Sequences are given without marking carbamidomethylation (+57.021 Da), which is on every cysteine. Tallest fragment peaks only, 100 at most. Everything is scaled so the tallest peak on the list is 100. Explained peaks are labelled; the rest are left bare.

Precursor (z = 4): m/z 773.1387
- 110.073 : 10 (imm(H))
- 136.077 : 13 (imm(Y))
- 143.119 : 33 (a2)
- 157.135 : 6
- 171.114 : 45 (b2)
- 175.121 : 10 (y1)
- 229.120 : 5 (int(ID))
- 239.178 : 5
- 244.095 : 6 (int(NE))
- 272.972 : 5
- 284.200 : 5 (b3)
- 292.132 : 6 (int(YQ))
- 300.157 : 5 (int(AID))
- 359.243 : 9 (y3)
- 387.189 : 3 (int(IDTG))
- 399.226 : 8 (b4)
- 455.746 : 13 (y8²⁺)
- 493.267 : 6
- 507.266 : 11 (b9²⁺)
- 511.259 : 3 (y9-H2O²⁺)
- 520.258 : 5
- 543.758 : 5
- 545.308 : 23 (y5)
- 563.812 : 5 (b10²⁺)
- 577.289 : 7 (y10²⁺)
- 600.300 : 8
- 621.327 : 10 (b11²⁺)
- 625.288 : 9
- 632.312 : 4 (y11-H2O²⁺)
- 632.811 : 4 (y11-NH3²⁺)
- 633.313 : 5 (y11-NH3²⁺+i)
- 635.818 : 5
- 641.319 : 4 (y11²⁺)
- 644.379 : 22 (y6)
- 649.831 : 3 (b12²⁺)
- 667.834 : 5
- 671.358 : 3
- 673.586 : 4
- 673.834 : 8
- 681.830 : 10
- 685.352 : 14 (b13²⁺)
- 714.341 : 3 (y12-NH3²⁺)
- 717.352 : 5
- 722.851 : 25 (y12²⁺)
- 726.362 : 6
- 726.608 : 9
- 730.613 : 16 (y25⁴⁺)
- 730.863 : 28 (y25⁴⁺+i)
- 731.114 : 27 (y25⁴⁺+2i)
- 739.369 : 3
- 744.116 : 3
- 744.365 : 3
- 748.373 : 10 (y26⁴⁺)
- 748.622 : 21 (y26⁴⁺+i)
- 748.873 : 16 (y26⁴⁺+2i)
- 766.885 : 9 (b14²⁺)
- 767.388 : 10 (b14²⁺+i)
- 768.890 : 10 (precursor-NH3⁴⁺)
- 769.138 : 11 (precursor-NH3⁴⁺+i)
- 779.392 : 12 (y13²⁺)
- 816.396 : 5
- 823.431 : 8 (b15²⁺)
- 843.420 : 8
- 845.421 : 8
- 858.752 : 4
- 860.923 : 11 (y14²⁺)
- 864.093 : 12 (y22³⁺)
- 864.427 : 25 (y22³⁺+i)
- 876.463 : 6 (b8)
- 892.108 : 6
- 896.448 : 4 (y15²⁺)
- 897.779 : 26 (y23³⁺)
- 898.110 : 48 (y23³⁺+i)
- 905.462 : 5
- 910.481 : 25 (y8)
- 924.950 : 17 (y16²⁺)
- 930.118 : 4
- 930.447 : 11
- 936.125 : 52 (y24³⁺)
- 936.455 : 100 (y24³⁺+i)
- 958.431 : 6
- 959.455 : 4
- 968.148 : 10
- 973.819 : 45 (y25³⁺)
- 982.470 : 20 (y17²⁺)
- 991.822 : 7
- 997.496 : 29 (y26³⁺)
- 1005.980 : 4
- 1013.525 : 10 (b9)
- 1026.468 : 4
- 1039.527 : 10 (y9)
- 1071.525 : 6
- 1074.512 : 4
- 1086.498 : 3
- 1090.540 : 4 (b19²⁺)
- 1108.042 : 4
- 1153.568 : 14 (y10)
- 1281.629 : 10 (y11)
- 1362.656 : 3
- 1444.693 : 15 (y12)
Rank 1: VAIDTGYRHIDGAYIYQNEHEVGEAIR
Est. probability: 99%
Next best: nothing close
Modified residues: none; Theoretical neutral mass: 3088.5003 Da; Bond coverage: 21 of 26; Order taken from the database: G6-R8, H20-E21, G23-E24, A25-I26

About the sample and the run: Sample origin: Homo sapiens. The protease here was trypsin. Frag. method: HCD.